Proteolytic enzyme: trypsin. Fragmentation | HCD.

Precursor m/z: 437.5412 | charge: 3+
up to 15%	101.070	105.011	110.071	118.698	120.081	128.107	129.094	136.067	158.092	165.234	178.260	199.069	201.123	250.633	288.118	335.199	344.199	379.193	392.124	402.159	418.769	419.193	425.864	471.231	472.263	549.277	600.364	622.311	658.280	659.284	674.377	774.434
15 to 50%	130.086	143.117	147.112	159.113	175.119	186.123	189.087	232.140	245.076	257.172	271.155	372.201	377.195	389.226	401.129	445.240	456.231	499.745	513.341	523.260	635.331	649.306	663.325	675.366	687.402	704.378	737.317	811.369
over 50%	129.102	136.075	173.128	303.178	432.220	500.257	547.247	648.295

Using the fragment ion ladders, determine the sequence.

The precursor m/z of 437.5412 at charge 3+ translates to a neutral mass of 1309.602 Da.

The y-ion series, read from the C-terminus, with a start of 19.018 (water plus a proton):
y1 175.119: +156.101 = R
y2 232.140: +57.021 = G
y3 303.178: +71.038 = A
y4 432.220: +129.042 = E
y5 547.247: +115.027 = D
y6 648.295: +101.048 = T
y7 811.369: +163.074 = Y
The whole peptide (MH+) lies 499.24 above the last y ion, matching an unassigned stretch

b series, read from the N-terminus, beginning at a proton (1.007):
b2 271.155: +270.148 = perhaps N + R (order unknown)
b3 372.201: +101.046 = T
b4 500.257: +128.056 = Q
b5 663.325: +163.068 = Y

The steps fix [gap 270.148]TQYTDEAGR, where a mass stands for residues that they leave open.

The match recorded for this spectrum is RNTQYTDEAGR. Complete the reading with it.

Gap 270.148 -> RN (270.144)
Total: 1309.601 Da calculated, 1309.602 Da from the precursor.

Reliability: almost certain, 99%
Ion assignments: 101.07 -> imm. Q, 136.08 -> imm. Y, 158.09 -> y1-NH3, 175.12 -> y1, 232.14 -> y2, 250.63 -> b4²⁺, 271.16 -> b2, 303.18 -> y3, 344.20 -> a3, 372.20 -> b3, 432.22 -> y4, 472.26 -> a4, 500.26 -> b4, 547.25 -> y5, 635.33 -> a5, 648.30 -> y6, 663.33 -> b5, 811.37 -> y7